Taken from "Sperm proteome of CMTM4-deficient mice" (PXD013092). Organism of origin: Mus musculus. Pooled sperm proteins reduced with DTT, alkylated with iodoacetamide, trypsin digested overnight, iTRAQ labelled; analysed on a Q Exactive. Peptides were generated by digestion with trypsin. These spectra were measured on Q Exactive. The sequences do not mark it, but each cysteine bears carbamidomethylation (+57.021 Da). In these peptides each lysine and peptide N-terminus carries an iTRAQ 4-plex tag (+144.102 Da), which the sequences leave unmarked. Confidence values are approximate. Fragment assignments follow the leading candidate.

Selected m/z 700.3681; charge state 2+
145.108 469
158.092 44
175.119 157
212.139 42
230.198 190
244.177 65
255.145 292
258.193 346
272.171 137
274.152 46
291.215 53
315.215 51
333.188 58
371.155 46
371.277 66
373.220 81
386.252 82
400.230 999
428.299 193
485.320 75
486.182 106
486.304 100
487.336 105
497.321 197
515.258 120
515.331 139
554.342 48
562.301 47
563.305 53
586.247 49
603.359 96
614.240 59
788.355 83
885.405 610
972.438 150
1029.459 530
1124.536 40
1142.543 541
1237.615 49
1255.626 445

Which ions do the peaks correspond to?
175.119 (y1 +R), 272.171 (y2 +P), 400.230 (y4 +GA), 515.258 (y5 +D), 788.355 (y8 +GSE), 885.405 (y9 +P), 972.438 (y10 +S), 1029.459 (y11 +G), 1142.543 (y12 +L), 258.193 (b1 +L), 371.277 (b2 +L), 428.299 (b3 +G), 515.331 (b4 +S), 158.092 (y1-NH3), 255.145 (y2-NH3), 1124.536 (y12-H2O), 497.321 (b4-H2O), 230.198 (a1), 487.336 (a4), 371.155 (int PGSE), 486.182 (int PGSED), 145.108 (cleaved tag)

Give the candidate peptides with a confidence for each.
LLGSPGSEDGAPR
Conf.: firm